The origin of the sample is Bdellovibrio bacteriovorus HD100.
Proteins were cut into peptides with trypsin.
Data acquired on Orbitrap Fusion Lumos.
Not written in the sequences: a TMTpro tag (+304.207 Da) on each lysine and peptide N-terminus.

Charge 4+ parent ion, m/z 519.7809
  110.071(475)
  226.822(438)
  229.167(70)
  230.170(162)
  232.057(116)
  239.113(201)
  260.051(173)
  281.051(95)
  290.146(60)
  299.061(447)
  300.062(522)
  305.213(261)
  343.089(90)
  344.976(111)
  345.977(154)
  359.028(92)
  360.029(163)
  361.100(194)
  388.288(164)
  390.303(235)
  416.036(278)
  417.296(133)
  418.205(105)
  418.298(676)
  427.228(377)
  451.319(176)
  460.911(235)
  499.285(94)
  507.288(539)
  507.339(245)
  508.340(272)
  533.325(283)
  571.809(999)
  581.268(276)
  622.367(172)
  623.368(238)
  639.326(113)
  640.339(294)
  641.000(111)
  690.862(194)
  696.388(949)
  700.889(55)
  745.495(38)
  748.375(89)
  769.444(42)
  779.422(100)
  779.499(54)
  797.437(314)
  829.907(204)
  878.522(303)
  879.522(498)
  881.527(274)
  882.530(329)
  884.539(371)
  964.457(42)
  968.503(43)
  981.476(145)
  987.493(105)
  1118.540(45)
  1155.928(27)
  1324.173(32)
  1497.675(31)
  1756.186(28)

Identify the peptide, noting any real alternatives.
- IYDTHEKYQDR (confidence 0.99)

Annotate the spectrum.
y2 (290.146), y3 (418.205), y4 (581.268), y5(2+) (507.288), y6(2+) (571.809), y7(2+) (640.339), y7(3+) (427.228), y8(2+) (690.862), y8(3+) (460.911), y9(2+) (748.375), y10(2+) (829.907), b1 (418.298), b3 (696.388), b4 (797.437), b7(3+) (499.285), b4-18 (779.422), a1 (390.303), a4 (769.444), int. TH (239.113), immonium H (110.071), tag ion (305.213)

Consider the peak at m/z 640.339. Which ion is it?
At m/z 640.339 the ion is y7(2+), which denotes the last 7 residues (HEKYQDR), charge 2+.

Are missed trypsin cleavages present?
Missed sites: 1, after K7.

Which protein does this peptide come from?
Uncharacterized protein (Bd3776, Q6MGY9), residues 144 to 154.

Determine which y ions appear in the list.
y2, y3, y4, y5, y6, y7, y8, y9 and y10.